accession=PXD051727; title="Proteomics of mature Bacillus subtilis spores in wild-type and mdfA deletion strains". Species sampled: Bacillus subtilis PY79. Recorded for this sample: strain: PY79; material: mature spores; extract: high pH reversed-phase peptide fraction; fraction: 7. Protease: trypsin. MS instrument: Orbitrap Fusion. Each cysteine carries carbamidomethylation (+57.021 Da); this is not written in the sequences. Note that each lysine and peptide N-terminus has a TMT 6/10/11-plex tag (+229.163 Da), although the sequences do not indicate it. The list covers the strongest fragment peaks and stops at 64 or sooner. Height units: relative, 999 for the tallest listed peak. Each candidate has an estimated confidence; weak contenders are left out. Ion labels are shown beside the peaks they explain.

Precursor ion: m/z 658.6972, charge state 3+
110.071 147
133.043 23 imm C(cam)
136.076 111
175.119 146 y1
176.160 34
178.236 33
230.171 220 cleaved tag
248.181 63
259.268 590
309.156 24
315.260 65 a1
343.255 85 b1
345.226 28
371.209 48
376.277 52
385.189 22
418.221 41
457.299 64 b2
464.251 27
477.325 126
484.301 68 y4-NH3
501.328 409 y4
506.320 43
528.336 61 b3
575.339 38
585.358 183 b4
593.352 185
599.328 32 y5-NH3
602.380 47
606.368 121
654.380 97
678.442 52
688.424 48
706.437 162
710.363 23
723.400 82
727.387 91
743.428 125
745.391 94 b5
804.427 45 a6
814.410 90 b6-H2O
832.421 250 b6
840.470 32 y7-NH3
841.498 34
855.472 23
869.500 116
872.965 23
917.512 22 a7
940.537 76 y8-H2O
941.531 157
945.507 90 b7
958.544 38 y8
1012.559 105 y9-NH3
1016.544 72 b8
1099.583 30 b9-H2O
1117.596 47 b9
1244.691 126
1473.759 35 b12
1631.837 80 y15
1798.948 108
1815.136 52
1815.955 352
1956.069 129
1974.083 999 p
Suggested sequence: LNAGCSLATLQDGLRR, 0.99
Modifications: only the fixed ones
Chemical formula: C79[13C]4H145N26[15N]O26S
Calculated monoisotopic mass: 1973.0679 Da
Bond coverage: 11 of 15
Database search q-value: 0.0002
Observed mass: 1973.070 Da